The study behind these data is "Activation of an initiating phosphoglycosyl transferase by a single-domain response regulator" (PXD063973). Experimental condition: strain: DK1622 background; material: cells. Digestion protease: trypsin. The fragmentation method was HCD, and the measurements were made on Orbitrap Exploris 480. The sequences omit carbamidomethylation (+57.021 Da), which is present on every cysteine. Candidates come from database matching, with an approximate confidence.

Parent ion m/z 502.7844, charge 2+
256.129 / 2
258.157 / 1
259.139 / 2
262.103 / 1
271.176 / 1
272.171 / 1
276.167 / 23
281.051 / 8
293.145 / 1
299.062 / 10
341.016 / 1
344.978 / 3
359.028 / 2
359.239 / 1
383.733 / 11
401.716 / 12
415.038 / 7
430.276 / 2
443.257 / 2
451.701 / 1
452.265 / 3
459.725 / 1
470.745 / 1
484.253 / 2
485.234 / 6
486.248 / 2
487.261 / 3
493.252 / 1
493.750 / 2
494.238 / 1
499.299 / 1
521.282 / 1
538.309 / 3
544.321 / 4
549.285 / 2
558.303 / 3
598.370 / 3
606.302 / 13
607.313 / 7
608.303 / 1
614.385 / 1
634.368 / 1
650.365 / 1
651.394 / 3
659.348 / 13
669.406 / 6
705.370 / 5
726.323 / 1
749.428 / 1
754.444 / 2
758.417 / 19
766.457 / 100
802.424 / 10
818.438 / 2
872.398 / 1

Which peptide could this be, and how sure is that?
  THPAVNRLP | 0.99

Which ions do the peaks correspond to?
499.299 y4, 598.370 y5, 669.406 y6, 766.457 y7, 383.733 y7^2, 452.265 y8^2, 749.428 y7-NH3, 538.309 int(PAVNR), 651.394 int(PAVNRL)

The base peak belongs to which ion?
What appears at m/z 766.457 is y7, namely the last 7 residues (PAVNRLP), charge 1+.

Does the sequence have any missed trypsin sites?
Cleavage was missed after R7, for a total of 1.

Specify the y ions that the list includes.
y4, y5, y6, y7 and y8.

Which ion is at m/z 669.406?
At m/z 669.406 the ion is y6, which denotes the last 6 residues (AVNRLP), charge 1+.